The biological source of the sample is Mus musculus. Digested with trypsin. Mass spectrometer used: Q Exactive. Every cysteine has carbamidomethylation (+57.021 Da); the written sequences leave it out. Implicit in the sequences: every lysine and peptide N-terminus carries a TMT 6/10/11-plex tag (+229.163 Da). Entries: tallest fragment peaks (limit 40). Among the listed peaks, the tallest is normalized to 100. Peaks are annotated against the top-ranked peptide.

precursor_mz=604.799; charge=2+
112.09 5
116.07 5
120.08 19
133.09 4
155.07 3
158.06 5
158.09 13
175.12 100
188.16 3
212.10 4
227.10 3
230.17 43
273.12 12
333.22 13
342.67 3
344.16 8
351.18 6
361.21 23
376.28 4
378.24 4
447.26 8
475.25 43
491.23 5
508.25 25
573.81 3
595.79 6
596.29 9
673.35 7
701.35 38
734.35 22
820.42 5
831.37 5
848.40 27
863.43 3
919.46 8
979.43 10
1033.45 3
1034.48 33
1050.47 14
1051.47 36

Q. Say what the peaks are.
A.
175.12,y1 +R
508.25,y4 +FAD
734.35,y6 +PE
361.21,b1 +M
475.25,b2 +N
701.35,b4 +PE
919.46,b6 +FA
1034.48,b7 +D
158.09,y1-17
273.12,y2-17
344.16,y3-17
491.23,y4-17
333.22,a1
447.26,a2
673.35,a4
595.79,precursor-18^2+
596.29,precursor-17^2+
212.10,int NP
227.10,int PE
112.09,imm(R-17)
120.08,imm(F)
230.17,whole tag

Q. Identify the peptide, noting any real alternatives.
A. MNPEFADR
Probability correct: 99%
Lower-ranked matches: -